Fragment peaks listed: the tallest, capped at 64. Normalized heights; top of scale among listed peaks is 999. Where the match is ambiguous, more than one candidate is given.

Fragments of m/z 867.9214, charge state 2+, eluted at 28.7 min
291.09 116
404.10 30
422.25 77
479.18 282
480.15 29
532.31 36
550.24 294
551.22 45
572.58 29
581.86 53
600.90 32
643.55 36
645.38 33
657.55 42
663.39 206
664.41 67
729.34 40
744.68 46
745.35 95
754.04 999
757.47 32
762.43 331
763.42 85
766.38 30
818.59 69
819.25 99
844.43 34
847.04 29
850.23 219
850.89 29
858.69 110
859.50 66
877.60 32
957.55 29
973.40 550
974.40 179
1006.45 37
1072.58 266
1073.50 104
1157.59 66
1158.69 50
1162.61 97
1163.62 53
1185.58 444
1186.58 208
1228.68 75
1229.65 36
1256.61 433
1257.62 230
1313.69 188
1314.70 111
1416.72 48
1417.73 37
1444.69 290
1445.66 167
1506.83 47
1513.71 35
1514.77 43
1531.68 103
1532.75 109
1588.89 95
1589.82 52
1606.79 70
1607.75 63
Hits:
1) VESQEREDVLAGMSGK (prob. 99%)
Precursor error: +1.6 ppm; Bonds covered: 13 of 15; Order taken from the database: S3-E5
Assignments: 291.09 y3, 422.25 y4, 479.18 y5, 550.24 y6, 663.39 y7, 762.43 y8, 877.60 y9, 1006.45 y10, 1162.61 y11, 581.86 y11(2+), 1506.83 y14, 754.04 y14(2+), 818.59 y15(2+), 729.34 b6, 973.40 b8, 1072.58 b9, 1185.58 b10, 1256.61 b11, 1313.69 b12, 1444.69 b13, 1531.68 b14, 766.38 b14(2+), 1588.89 b15, 532.31 y6-H2O, 645.38 y7-H2O, 1513.71 b14-H2O, 1514.77 b14-NH3, 1157.59 a10, 1228.68 a11, 1416.72 a13, 858.69 p-H2O(2+), 480.15 y5 iso1, 551.22 y6 iso1, 664.41 y7 iso1, 763.42 y8 iso1, 974.40 b8 iso1, 1073.50 b9 iso1, 1163.62 y11 iso1, 1186.58 b10 iso1, 1257.62 b11 iso1, 1314.70 b12 iso1, 1445.66 b13 iso1, 1532.75 b14 iso1, 1589.82 b15 iso1

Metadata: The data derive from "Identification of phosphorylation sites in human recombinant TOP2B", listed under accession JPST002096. In terms of species, the sample is from Homo sapiens. In vitro kinase assay, SDS-PAGE, TOP2B band excised; in-gel reduction (TCEP), alkylation (iodoacetamide), trypsin digestion; nano C18 LC, 60 min gradient; LTQ-Orbitrap Velos Pro, positive mode, top-10 data-dependent CID; Mascot phosphosite search. Experimental condition: strain: HEK293 (protein source); material: recombinant deubiquitinated TOP2B protein, gel band; treatment: none (ERK storage buffer); method: nano C18 LC-MS/MS, LTQ-Orbitrap Velos Pro, CID top-10. Protease used: trypsin. For these spectra the fragmentation method was CID. Low-resolution MS/MS; allow 0.5 m/z on fragment masses.